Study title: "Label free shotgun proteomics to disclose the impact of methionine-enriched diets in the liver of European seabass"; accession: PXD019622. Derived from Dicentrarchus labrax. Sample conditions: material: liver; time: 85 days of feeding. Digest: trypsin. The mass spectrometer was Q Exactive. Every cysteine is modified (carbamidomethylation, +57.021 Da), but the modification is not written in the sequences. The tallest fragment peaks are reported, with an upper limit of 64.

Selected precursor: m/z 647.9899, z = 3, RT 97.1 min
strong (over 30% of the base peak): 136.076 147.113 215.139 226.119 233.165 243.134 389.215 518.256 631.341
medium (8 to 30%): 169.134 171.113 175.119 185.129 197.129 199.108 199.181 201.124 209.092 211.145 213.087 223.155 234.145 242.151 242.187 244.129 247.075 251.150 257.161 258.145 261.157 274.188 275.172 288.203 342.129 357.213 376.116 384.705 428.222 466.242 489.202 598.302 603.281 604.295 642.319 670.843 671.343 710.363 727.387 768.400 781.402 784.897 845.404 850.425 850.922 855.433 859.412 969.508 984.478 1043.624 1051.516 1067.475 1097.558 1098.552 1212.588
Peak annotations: 147.113: y1 +K, 261.157: y2 +N, 389.215: y4 +GA, 518.256: y5 +E, 631.341: y6 +I, 768.400: y7 +H, 384.705: y7^2, 855.433: y8 +S, 428.222: y8^2, 984.478: y9 +E, 1097.558: y10 +I, 1212.588: y11 +D, 670.843: y12^2 +K, 727.387: y13^2 +L, 784.897: y14^2 +D, 850.425: y15^2 +M, 243.134: b2 +LE, 489.202: b4 +MD, 845.404: b7 +LKD, 244.129: y2-NH3, 215.139: a2, 642.319: precursor-NH3^3, 223.155: int(HI-CO), 242.187: int(LK), 247.075: int(MD), 251.150: int(HI), 357.213: int(DLK), 376.116: int(EMD), 671.343: y12^2+i, 850.922: y15^2+i
Best candidate: LEMDLKDIESHIEGANK
P(correct): 99%
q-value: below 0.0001
Residues whose order the peaks leave open: L1-E2, G14-A15